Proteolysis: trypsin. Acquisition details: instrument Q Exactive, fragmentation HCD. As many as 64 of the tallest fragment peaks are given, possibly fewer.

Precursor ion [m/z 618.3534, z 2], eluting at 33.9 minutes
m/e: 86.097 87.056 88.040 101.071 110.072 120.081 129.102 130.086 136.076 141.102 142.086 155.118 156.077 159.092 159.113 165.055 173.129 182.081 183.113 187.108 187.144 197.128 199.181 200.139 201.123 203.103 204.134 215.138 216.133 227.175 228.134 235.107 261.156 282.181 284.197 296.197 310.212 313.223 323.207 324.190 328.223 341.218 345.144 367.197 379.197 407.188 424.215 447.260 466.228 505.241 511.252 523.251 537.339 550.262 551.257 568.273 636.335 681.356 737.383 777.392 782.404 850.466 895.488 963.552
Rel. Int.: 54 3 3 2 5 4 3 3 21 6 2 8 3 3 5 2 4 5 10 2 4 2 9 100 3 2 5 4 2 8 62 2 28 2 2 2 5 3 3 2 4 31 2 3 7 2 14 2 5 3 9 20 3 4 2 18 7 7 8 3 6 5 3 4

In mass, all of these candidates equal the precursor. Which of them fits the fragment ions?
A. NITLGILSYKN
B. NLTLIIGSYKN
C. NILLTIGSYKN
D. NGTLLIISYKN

NILLTIGSYKN, labeled C.

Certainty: 99%
Fragment annotation:
261.156: y2 +KN
424.215: y3 +Y
511.252: y4 +S
568.273: y5 +G
681.356: y6 +I
782.404: y7 +T
895.488: y8 +L
228.134: b2 +NI
341.218: b3 +L
550.262: y5-H2O
323.207: b3-H2O
324.190: b3-NH3
537.339: b5-H2O
87.056: a1
200.139: a2
313.223: a3
187.144: internal-LT-CO
197.128: internal-LT-H2O
199.181: internal-IL-CO
215.138: internal-LT
227.175: internal-IL
310.212: internal-LLT-H2O
328.223: internal-LLT
379.197: internal-SYK
86.097: immonium L/I
136.076: immonium Y